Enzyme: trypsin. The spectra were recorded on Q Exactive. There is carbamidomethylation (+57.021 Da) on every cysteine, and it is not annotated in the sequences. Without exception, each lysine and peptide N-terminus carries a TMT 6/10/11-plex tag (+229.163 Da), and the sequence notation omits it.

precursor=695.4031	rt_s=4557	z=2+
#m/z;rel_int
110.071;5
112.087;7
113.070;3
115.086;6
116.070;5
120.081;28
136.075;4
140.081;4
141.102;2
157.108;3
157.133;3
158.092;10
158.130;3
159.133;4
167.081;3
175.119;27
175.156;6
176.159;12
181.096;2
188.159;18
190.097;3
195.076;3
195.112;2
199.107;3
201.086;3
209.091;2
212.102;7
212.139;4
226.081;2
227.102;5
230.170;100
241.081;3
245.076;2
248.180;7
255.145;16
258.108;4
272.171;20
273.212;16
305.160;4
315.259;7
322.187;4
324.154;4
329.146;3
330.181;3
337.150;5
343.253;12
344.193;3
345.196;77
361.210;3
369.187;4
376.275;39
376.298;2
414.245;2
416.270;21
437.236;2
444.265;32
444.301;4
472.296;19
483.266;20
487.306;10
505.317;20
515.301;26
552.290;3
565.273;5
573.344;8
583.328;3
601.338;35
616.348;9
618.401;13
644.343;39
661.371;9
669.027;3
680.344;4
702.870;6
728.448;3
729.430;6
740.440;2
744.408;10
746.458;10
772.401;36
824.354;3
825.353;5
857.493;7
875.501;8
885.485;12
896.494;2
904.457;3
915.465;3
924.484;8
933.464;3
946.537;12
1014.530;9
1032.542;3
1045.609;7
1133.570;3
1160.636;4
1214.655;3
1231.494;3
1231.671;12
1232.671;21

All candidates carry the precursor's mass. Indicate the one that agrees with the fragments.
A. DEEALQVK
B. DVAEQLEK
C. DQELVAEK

The peptide is DVAEQLEK (B).

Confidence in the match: 99%
Fragment matches: 230.170 is tag ion | 329.146 is int. AEQ | 345.196 is b1 | 376.275 is y1 | 416.270 is a2 | 444.265 is b2 | 487.306 is a3 | 505.317 is y2 | 515.301 is b3 | 616.348 is a4 | 618.401 is y3 | 644.343 is b4 | 728.448 is y4-H2O | 729.430 is y4-NH3 | 744.408 is a5 | 746.458 is y4 | 772.401 is b5 | 857.493 is y5-H2O | 875.501 is y5 | 885.485 is b6 | 946.537 is y6 | 1014.530 is b7 | 1045.609 is y7